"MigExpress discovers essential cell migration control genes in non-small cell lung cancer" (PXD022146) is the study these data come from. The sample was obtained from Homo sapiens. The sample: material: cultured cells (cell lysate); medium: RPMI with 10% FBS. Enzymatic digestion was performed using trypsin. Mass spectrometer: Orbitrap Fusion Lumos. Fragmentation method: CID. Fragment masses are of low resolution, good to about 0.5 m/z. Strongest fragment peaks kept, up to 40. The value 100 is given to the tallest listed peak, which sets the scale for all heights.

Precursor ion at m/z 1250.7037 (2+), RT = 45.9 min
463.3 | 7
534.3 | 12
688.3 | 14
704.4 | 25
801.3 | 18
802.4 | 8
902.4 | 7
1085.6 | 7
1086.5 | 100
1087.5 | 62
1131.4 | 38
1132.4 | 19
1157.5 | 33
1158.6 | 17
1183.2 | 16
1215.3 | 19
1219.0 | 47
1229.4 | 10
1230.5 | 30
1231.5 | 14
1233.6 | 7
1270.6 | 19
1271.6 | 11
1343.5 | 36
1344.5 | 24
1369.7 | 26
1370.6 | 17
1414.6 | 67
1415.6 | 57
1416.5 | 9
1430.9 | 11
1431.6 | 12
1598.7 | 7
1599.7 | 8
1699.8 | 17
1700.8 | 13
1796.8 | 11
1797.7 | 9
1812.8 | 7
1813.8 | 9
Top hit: [TMT6plex]-ANC[Carbamidomethyl]IITNDVLAPAVDAVASK[TMT6plex]
How sure: near certain
PTMs: a TMT 6/10/11-plex tag on the N-terminus, carbamidomethylation on C3 and a TMT 6/10/11-plex tag on K20 | Mass error: +6.2 ppm | Explained intensity: 83% | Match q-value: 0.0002 | From protein: Acyl-coenzyme A synthetase ACSM3, mitochondrial (ACSM3, Q53FZ2) | Position in protein: 168-187 | Species: Homo sapiens | Precursor neutral mass: 2499.393 Da
Annotated peaks: 463.3: y2; 534.3: y3; 688.3: b4; 704.4: y5; 801.3: b5; 902.4: b6; 1086.5: y9; 1087.5: y9 isotope; 1131.4: b8; 1132.4: b8 isotope; 1157.5: y10; 1158.6: y10 isotope; 1230.5: b9; 1231.5: b9 isotope; 1270.6: y11; 1271.6: y11 isotope; 1343.5: b10; 1344.5: b10 isotope; 1369.7: y12; 1370.6: y12 isotope; 1414.6: b11; 1415.6: b11 isotope; 1598.7: y14; 1599.7: y14 isotope; 1699.8: y15; 1700.8: y15 isotope; 1796.8: b15; 1797.7: b15 isotope; 1812.8: y16; 1813.8: y16 isotope